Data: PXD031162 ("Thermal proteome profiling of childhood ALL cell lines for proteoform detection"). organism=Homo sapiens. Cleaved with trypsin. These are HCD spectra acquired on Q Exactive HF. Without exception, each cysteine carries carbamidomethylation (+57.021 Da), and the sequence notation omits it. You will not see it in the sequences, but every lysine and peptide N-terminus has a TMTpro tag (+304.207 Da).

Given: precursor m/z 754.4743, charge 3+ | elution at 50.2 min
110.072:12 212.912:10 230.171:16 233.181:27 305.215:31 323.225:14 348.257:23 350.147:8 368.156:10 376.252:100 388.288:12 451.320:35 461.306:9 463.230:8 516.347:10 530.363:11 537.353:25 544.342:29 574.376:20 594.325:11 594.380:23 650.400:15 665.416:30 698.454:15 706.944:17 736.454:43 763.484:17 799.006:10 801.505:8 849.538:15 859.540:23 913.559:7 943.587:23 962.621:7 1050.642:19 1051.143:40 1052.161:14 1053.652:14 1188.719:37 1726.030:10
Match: APAPKPELIAAE[Methyl]K
Estimated confidence: 90%
Modified residues: methylation on E12
Monoisotopic mass: 2260.3976 Da
Precursor error: +1.5 ppm
Backbone bonds with an ion: 9 of 12
Protein match: CD2-associated protein (CD2AP, Q9Y5K6)
Measured neutral mass: 2260.401 Da
Fragment ions:
451.32 y1
594.38 y2
665.42 y3
736.45 y4
849.54 y5
962.62 y6
1188.72 y8
859.54 y10²⁺
943.59 y12²⁺
376.25 b1
544.34 b3
537.35 b5²⁺
650.40 b7²⁺
706.94 b8²⁺
763.48 b9²⁺
799.01 b10²⁺
348.26 a1
516.35 a3
530.36 internal PK
698.45 internal PAPK
305.22 intact tag